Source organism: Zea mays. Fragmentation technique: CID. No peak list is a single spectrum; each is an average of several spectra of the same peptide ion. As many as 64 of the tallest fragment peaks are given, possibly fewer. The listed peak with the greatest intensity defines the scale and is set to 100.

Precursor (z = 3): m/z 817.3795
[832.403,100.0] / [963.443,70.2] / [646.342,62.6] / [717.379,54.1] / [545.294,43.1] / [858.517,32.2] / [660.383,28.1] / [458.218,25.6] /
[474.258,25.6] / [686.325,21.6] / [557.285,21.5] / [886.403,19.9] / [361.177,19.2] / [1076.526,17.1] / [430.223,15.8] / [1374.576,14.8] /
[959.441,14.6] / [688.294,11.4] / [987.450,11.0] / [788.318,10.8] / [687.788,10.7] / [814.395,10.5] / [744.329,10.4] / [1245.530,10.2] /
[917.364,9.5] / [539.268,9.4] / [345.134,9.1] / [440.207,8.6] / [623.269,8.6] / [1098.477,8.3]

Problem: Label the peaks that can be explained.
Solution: y3 at 361.177, y4 at 474.258, y5 at 545.294, y6 at 646.342, y7 at 717.379, y8 at 832.403, y9 at 963.443, y10 at 1076.526, b4 at 345.134, b5 at 458.218, b6 at 557.285, b7 at 686.325, b9 at 886.403, b10 at 987.450, b12 at 1245.530, b13 at 1374.576, y8-H2O at 814.395, b5-H2O at 440.207, b11-H2O at 1098.477, a5 at 430.223, a10 at 959.441

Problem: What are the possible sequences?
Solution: ATDGIVEEATEEELMDATALADR
ID confidence: 99%